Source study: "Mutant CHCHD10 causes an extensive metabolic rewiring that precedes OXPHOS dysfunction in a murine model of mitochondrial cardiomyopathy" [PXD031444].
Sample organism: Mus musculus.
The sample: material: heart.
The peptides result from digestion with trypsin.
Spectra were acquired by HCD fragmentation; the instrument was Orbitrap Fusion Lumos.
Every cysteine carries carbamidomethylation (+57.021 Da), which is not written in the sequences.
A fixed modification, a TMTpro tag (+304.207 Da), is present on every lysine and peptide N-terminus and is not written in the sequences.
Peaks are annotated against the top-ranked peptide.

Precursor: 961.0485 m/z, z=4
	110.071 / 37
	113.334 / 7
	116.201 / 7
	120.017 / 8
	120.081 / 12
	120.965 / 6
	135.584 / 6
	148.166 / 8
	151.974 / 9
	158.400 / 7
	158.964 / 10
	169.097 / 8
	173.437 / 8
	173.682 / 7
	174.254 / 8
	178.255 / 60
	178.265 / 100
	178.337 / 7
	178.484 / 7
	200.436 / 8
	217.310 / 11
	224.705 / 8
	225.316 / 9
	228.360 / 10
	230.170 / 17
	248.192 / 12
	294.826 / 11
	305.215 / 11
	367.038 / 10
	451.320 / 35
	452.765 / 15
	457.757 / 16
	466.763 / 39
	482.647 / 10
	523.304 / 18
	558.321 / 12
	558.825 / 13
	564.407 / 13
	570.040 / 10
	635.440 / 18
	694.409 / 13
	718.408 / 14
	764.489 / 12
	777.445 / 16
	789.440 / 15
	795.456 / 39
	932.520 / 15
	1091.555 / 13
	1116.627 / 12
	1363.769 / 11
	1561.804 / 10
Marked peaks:
110.071  immonium H
120.081  immonium F
305.215  tag ion
451.320  y(1)
457.757  b(5)-H2O²⁺
466.763  b(5)²⁺
523.304  b(6)²⁺
558.825  b(7)²⁺
564.407  y(2)
635.440  y(3)
694.409  b(3)
764.489  y(4)
777.445  b(4)-H2O
795.456  b(4)
932.520  b(5)
1116.627  b(7)
Top candidate: EIFTHLAPFSEVSDDGGKVILNVEALK
Probability correct: 90%
Modified residues: only the fixed ones
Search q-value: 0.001
Residues whose order the peaks leave open: E1-F3, P8-V23